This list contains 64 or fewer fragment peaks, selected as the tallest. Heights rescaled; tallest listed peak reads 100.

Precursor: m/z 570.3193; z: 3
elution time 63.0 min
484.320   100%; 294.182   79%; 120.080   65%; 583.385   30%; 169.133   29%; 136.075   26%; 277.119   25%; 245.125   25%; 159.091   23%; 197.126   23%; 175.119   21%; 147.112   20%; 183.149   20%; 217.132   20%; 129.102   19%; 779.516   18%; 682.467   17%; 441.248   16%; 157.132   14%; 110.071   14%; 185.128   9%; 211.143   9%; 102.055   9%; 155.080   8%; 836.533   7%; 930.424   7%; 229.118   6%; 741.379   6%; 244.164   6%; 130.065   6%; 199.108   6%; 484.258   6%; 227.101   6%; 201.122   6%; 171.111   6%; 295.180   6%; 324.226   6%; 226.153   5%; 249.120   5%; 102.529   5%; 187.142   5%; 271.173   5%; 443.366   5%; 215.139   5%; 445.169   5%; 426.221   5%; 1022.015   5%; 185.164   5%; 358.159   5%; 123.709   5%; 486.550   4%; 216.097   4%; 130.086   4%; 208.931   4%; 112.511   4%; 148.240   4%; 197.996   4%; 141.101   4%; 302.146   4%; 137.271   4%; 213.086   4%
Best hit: IAWEEPFGPVVPVLR [99%]
Monoisotopic mass: 1707.9348 Da | Explained intensity: 40% | Backbone bonds with an ion: 7 of 14 | Precursor neutral mass: 1707.936 Da | Residues the ladder does not order: I1-A2, W3-F7, P12-L14
Labelled peaks: Imm-E 102.055; Imm-F 120.080; a2 157.132; Imm-W 159.091; y1 175.119; b2 185.128; y2-NH3 271.173; internal WEE 445.169; y4 484.320; y5 583.385; y6 682.467; y7 779.516; y8 836.533; b8 930.424

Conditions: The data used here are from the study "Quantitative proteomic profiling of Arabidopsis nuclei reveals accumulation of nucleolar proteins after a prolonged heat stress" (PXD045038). The sample was obtained from Arabidopsis thaliana. Experimental condition: strain: Col-0; material: seedling nuclei; time: 15-day-old seedlings; medium: MS medium with 1% sucrose; extract: nuclear protein extract. Proteins were proteolysed with trypsin. MS used: Q Exactive Plus.